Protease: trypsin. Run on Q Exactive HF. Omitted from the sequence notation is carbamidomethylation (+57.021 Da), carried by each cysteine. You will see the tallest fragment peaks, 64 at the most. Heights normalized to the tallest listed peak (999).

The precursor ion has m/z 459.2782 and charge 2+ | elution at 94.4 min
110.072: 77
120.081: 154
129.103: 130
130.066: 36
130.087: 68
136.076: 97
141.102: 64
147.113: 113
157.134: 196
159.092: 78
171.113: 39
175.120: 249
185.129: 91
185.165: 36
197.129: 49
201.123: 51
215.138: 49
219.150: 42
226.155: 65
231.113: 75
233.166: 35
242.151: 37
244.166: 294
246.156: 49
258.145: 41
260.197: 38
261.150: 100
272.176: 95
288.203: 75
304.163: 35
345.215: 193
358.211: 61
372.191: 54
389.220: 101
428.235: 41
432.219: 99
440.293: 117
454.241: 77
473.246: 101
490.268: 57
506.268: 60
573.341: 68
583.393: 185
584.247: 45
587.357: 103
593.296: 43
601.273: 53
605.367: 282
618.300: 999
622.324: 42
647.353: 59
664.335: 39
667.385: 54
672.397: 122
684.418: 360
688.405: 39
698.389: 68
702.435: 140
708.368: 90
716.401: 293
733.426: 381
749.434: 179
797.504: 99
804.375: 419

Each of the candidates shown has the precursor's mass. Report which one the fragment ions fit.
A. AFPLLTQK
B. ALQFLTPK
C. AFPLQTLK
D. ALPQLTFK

B
For the b and y ions, the match counts are 1 for A, 7 for B, 2 for C and 3 for D.

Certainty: 0.99
Marked peaks: 120.081 = imm. F, 129.103 = y_1-H2O, 130.087 = y_1-NH3, 147.113 = y_1, 157.134 = a_2, 185.129 = b_2, 226.155 = y_2-H2O, 244.166 = y_2, 345.215 = y_3, 358.211 = y_6-H2O 2+, 389.220 = internal-LQF, 490.268 = internal-QFLT, 573.341 = b_5, 587.357 = y_5-H2O, 605.367 = y_5, 716.401 = y_6-NH3, 733.426 = y_6